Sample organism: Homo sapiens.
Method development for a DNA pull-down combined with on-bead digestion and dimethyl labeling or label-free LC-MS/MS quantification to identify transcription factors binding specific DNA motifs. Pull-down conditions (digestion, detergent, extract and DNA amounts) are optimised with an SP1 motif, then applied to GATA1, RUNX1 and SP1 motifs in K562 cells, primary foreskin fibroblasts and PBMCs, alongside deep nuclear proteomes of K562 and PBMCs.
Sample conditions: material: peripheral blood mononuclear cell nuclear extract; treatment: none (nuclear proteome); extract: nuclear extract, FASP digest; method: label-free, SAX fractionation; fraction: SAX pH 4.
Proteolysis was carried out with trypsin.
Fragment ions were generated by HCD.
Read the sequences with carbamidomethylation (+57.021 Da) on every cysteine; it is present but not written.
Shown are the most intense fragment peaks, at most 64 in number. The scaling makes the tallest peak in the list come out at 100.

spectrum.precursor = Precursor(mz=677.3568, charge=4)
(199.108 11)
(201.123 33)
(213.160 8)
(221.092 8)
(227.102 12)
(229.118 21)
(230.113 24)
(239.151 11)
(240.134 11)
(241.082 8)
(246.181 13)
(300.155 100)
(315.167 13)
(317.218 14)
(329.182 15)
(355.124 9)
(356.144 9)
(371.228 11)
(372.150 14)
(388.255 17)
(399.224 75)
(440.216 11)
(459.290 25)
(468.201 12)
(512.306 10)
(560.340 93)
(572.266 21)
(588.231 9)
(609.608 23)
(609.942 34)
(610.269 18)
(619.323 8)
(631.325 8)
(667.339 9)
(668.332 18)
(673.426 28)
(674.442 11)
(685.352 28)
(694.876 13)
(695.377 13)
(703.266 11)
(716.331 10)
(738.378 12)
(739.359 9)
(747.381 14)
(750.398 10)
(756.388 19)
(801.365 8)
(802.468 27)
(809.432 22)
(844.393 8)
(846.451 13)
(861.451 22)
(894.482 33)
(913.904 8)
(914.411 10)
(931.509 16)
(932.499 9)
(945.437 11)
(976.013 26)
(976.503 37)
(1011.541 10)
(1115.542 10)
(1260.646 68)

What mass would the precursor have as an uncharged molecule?
2705.398 Da, i.e. (m/z − 1.00728) × 4.

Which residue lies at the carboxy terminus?
Lysine, written K.

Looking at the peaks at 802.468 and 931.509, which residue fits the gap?
A residue mass of 129.043, that of glutamate (E), matches the observed gap of 129.041.

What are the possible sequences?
{"SLQENIAYGLTQKPTMEEITAAAVK": 0.99}

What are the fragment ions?
246.18 [y(2) +VK] | 317.22 [y(3) +A] | 388.26 [y(4) +A] | 459.29 [y(5) +A] | 560.34 [y(6) +T] | 673.43 [y(7) +I] | 802.47 [y(8) +E] | 931.51 [y(9) +E] | 1260.65 [y(12) +PTM] | 694.88 [y(13)^2 +K] | 809.43 [y(15)^2 +TQ] | 894.48 [y(17)^2 +GL] | 976.01 [y(18)^2 +Y] | 1011.54 [y(19)^2 +A] | 750.40 [y(21)^3 +NI] | 201.12 [b(2) +SL] | 329.18 [b(3) +Q] | 572.27 [b(5) +EN] | 685.35 [b(6) +I] | 756.39 [b(7) +A] | 371.23 [y(4)-17] | 440.22 [b(4)-18] | 667.34 [b(6)-18] | 738.38 [b(7)-18] | 739.36 [b(7)-17] | 199.11 [internal PT] | 221.09 [internal YG] | 230.11 [internal TQ] | 315.17 [internal TAAA] | 372.15 [internal QEN] | 588.23 [internal PTMEE] | 695.38 [y(13)^2+i]

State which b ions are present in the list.
b2, b3, b5, b6 and b7.

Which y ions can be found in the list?
y2, y3, y4, y5, y6, y7, y8, y9, y12, y13, y15, y17, y18, y19 and y21.

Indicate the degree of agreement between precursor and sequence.
The deviation from the calculated m/z of 677.3559 is +1.3 ppm.